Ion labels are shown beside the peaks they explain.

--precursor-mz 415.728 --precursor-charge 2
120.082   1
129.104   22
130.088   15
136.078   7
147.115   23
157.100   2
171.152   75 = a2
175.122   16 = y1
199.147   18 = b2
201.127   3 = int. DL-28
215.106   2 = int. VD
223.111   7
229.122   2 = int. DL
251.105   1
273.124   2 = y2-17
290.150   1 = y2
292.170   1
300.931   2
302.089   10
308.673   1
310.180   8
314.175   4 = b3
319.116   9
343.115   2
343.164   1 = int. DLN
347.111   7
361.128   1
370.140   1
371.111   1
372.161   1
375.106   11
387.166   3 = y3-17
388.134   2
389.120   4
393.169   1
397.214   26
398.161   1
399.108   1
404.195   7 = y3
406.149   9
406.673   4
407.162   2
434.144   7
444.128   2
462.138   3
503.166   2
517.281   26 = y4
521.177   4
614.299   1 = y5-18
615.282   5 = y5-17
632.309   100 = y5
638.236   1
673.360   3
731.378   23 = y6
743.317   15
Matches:
1) VVDLNDR, 99%
Molecular formula: C34H59N11O13
Calculated monoisotopic mass: 829.4294 Da
Explained intensity: 57%
Cleavages seen: 6 of 6
Stretches of unproven order: none

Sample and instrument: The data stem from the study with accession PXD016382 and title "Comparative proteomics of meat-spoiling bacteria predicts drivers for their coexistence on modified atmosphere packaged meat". Experimental condition: material: bacterial cells; medium: meat simulation medium; time: exponential growth phase. Proteins were proteolysed with trypsin. Acquisition: HCD on Q Exactive HF-X.